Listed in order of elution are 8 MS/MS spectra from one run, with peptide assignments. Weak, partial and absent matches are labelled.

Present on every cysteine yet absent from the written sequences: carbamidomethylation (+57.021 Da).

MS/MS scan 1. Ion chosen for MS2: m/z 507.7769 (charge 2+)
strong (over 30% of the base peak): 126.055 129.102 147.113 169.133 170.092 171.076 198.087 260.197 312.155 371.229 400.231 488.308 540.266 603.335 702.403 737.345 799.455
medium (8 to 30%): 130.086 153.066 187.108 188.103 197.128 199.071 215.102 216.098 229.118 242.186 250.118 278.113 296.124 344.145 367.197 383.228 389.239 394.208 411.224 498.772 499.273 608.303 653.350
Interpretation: QSPVDVELK
Estimated confidence: confident, 99%
Molecular formula: C44H75N11O16
Intensity explained: 84%
Neutral mass: 1013.539 Da
Assigned peaks: y1 +K at 147.11 | y2 +L at 260.20 | y3 +E at 389.24 | y4 +V at 488.31 | y5 +D at 603.34 | y6 +V at 702.40 | y7 +P at 799.46 | y7++ at 400.23 | b2 +QS at 216.10 | y1-H2O at 129.10 | y1-NH3 at 130.09 | y2-H2O at 242.19 | y3-H2O at 371.23 | b2-H2O at 198.09 | b2-NH3 at 199.07 | b3-NH3 at 296.12 | b4-H2O at 394.21 | b6-H2O at 608.30 | b7-H2O at 737.35 | a2 at 188.10 | prec-H2O++ at 498.77 | int. PV-CO at 169.13 | int. VD-CO at 187.11 | int. PV at 197.13 | int. VD at 215.10 | int. VE at 229.12 | int. PVD at 312.16 | int. DVE at 344.15 | int. PVDV at 411.22 | int. PVDVE at 540.27 | int. PVDVEL at 653.35 | prec-H2O++ isotope at 499.27

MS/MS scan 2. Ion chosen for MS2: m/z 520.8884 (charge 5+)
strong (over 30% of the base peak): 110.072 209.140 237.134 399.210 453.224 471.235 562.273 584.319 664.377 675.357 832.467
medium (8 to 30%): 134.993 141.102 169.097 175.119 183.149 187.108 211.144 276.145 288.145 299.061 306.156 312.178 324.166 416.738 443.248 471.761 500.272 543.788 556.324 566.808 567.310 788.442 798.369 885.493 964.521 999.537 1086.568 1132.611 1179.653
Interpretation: HVSFLPAPRPVVN[Deamidated]VSGGPLLYSHR
Estimated confidence: fairly confident, 95%
Molecular formula: C120H186N34O31
Intensity explained: 82%
Neutral mass: 2599.406 Da
Assigned peaks: y1 +R at 175.12 | y2 +H at 312.18 | y3 +S at 399.21 | y4 +Y at 562.27 | y5 +L at 675.36 | y6 +L at 788.44 | y7 +P at 885.49 | y7++ at 443.25 | y8++ +G at 471.76 | y9 +G at 999.54 | y9++ at 500.27 | y10 +S at 1086.57 | y10++ at 543.79 | b2 +HV at 237.13 | b3 +S at 324.17 | b4 +F at 471.24 | b5 +L at 584.32 | b3-H2O at 306.16 | b4-H2O at 453.22 | a2 at 209.14 | a5 at 556.32 | int. PA-CO at 141.10 | int. PA at 169.10 | int. LP-CO at 183.15 | int. VS at 187.11 | int. LP at 211.14 | int. PRPVVN[Deamidated] at 664.38 | H immonium at 110.07

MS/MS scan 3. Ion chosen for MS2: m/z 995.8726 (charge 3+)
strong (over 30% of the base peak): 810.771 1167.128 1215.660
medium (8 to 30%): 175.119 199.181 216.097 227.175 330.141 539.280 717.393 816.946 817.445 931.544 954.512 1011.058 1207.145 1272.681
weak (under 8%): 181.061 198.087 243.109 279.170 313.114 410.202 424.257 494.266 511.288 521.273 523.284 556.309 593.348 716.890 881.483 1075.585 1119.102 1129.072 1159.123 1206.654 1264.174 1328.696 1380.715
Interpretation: LLSQNPPSQIFQSLSGNSRPLQPLAHR
Estimated confidence: fairly confident, 90%
Molecular formula: C131H213N41O39
Intensity explained: 76%
Neutral mass: 2984.596 Da
Assigned peaks: y1 +R at 175.12 | y5 at 593.35 | y8 +PLQ at 931.54 | y13++ at 716.89 | y15++ +SL at 816.95 | y17++ +FQ at 954.51 | y18++ +I at 1011.06 | y21++ +PSQ at 1167.13 | y22++ +P at 1215.66 | y23++ +N at 1272.68 | b2 +LL at 227.18 | b5 +SQN at 556.31 | y22-H2O++ at 1206.65 | y22-NH3++ at 1207.15 | y23-NH3++ at 1264.17 | b4-H2O at 424.26 | b5-NH3 at 539.28 | a2 at 199.18 | int. SQ-H2O at 198.09 | int. SQ at 216.10 | int. QN at 243.11 | int. SQN at 330.14 | int. PPSQ at 410.20 | int. PPSQI at 523.28 | y13++ isotope at 717.39 | y15++ isotope at 817.45

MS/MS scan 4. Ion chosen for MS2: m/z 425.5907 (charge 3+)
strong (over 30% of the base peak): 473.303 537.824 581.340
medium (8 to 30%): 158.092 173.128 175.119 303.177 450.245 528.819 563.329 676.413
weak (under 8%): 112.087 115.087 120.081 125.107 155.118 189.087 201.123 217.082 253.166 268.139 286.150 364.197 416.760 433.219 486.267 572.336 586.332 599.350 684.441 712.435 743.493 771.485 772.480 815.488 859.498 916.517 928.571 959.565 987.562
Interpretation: LSELRLLFGAR
Estimated confidence: confident, 99%
Molecular formula: C58H99N17O15
Intensity explained: 88%
Neutral mass: 1273.750 Da
Assigned peaks: y1 +R at 175.12 | y3 +GA at 303.18 | y4 +F at 450.25 | y5 +L at 563.33 | y6 +L at 676.41 | y7++ +R at 416.76 | y8++ +L at 473.30 | y9++ +E at 537.82 | y10++ +S at 581.34 | b2 +LS at 201.12 | b5 +ELR at 599.35 | b6 +L at 712.44 | y1-NH3 at 158.09 | y3-NH3 at 286.15 | y4-NH3 at 433.22 | y7-NH3 at 815.49 | y8-NH3 at 928.57 | y9-H2O++ at 528.82 | y10-H2O++ at 572.34 | a2 at 173.13 | a6 at 684.44 | int. SE-CO at 189.09 | int. SE at 217.08 | int. SELR at 486.27 | R-NH3 immonium at 112.09 | F immonium at 120.08

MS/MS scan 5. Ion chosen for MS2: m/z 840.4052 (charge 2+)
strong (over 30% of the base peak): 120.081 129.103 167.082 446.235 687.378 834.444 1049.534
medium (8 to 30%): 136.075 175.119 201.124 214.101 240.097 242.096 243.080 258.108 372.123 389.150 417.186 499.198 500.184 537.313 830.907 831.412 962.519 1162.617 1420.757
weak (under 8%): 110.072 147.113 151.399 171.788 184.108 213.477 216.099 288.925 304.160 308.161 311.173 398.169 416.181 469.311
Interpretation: QMEQ[Deamidated]ISQFLQAAER
Estimated confidence: tentative, 50%
Also possible: QMEQISQFLQAAER isolated at M+1 - tentative, 45%
Deamidation and a 13C precursor both add about 1 Da.
Neutral mass: 1678.796 Da
Assigned peaks for the leading candidate: y1 +R at 175.12 | y2 +E at 304.16 | y4 +AA at 446.24 | y6 +LQ at 687.38 | y7 +F at 834.44 | y9 +SQ at 1049.53 | y10 +I at 1162.62 | b3 +QME at 389.15 | b2-H2O at 242.10 | b2-NH3 at 243.08 | b3-NH3 at 372.12 | b4-H2O at 500.18 | int. IS at 201.12 | int. SQ at 216.10 | F immonium at 120.08

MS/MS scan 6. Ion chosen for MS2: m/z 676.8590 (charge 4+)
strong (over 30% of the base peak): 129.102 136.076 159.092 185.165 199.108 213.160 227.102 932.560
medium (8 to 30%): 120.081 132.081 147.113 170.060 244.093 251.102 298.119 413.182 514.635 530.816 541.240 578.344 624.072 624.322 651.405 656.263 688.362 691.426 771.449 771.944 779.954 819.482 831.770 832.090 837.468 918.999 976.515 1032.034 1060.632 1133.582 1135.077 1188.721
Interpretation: IVPEWQDYDQEIKQLQIRFQK
Estimated confidence: confident, 99%
Molecular formula: C124H190N32O36
Intensity explained: 81%
Neutral mass: 2703.407 Da
Assigned peaks: y1 +K at 147.11 | y4 +RFQ at 578.34 | y5 +I at 691.43 | y6 +Q at 819.48 | y7 +L at 932.56 | y8 +Q at 1060.63 | y8++ at 530.82 | y9 +K at 1188.72 | y10++ +I at 651.41 | y12++ +QE at 779.95 | y13++ +D at 837.47 | y14++ +Y at 919.00 | y15++ +D at 976.52 | y17++ +WQ at 1133.58 | b2 +IV at 213.16 | y1-H2O at 129.10 | y12-NH3++ at 771.45 | y16-NH3++ at 1032.03 | a2 at 185.17 | int. PE-CO at 199.11 | int. PE at 227.10 | int. QD at 244.09 | int. PEW at 413.18 | int. PEWQ at 541.24 | int. PEWQD at 656.26 | F immonium at 120.08 | Y immonium at 136.08 | W immonium at 159.09 | y12-NH3++ isotope at 771.94

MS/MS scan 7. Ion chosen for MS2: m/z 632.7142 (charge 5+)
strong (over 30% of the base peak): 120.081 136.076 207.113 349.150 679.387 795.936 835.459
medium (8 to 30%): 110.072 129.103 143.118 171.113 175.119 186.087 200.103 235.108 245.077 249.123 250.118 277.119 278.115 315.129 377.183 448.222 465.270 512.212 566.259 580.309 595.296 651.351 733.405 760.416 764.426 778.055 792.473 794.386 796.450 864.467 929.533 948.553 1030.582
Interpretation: AYNYVAQEVDDYHAFQTLTHIYNKVR isolated at M+1
Estimated confidence: fairly confident, 90%
Molecular formula: C144H208N38O43
Intensity explained: 66%
Neutral mass: 3158.535 Da (M+1 peak)
Assigned peaks: y1 +R at 175.12 | y5 at 679.39 | y6 +I at 792.47 | y7 +H at 929.53 | y7++ at 465.27 | y8 +T at 1030.58 | y12++ at 760.42 | y13++ +A at 795.94 | y14++ +H at 864.47 | b2 +AY at 235.11 | b3 +N at 349.15 | b4 +Y at 512.21 | a2 at 207.11 | int. VA-CO at 143.12 | int. VA at 171.11 | int. AQ at 200.10 | int. YN-CO at 250.12 | int. YN at 278.12 | int. NYV at 377.18 | int. NYVA at 448.22 | H immonium at 110.07 | F immonium at 120.08 | Y immonium at 136.08

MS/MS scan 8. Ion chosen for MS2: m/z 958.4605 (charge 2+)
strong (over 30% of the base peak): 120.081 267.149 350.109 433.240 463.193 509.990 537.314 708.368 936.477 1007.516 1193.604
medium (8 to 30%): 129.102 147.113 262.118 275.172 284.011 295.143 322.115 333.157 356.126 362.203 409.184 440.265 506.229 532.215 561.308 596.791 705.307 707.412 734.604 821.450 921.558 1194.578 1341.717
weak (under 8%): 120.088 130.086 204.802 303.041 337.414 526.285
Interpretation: FFNANQWADIFQASGAK isolated at M+1
Estimated confidence: fairly confident, 90%
Molecular formula: C89H123N23O25
Intensity explained: 65%
Neutral mass: 1914.906 Da (M+1 peak)
Assigned peaks: y1 +K at 147.11 | y3 +GA at 275.17 | y4 +S at 362.20 | y5 +A at 433.24 | y7 +FQ at 708.37 | y8 +I at 821.45 | y9 +D at 936.48 | y10 +A at 1007.52 | y11 +W at 1193.60 | b2 +FF at 295.14 | b3 +N at 409.18 | y1-H2O at 129.10 | y1-NH3 at 130.09 | b4-NH3 at 463.19 | b6-NH3 at 705.31 | a2 at 267.15 | int. FN at 262.12 | int. FNA at 333.16 | F immonium at 120.08

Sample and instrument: Material from Homo sapiens was analysed. Proteins were proteolysed with trypsin. Fragmentation was carried out by HCD.